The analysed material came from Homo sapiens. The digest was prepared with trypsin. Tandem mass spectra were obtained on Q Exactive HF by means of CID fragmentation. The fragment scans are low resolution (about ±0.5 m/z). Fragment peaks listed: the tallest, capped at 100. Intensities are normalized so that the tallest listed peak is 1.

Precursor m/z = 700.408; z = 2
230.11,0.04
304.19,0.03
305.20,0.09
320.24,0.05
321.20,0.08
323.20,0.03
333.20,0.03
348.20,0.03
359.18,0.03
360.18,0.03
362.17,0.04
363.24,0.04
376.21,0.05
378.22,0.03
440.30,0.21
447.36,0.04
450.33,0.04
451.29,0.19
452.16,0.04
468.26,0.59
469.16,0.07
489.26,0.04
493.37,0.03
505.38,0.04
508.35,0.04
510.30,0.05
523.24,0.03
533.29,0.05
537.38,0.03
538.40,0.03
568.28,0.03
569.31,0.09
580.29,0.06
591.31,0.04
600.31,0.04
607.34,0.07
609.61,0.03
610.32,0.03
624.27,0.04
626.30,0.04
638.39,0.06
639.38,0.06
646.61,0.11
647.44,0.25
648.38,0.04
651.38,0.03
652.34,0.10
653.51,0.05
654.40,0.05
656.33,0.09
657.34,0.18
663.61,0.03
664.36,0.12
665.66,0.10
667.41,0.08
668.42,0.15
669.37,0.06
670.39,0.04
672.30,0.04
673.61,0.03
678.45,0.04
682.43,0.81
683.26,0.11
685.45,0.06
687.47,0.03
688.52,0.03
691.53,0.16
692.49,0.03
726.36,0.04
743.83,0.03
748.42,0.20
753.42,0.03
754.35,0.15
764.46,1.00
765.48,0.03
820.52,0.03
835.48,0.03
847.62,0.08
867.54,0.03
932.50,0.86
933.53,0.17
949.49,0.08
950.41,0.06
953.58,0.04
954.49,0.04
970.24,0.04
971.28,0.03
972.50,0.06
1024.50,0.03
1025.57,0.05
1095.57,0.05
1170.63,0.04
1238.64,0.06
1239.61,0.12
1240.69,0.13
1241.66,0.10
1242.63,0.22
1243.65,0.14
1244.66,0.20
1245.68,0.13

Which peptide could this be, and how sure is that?
[TMTpro]-YPSPAEK[TMTpro]
Certainty: 0.98

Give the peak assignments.
440.30 a1; 451.29 y1; 452.16 y1 13C; 468.26 b1; 469.16 b1 13C; 537.38 a2; 580.29 y2; 624.27 a3; 651.38 y3; 652.34 b3; 653.51 b3 13C; 691.53 precursor-H2O^2+; 748.42 y4; 820.52 b5; 835.48 y5; 932.50 y6; 933.53 y6 13C; 949.49 b6; 950.41 b6 13C

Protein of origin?
Homeobox protein SIX4 (SIX4, Q9UIU6), residues 247 to 253.

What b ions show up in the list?
b1, b3, b5 and b6.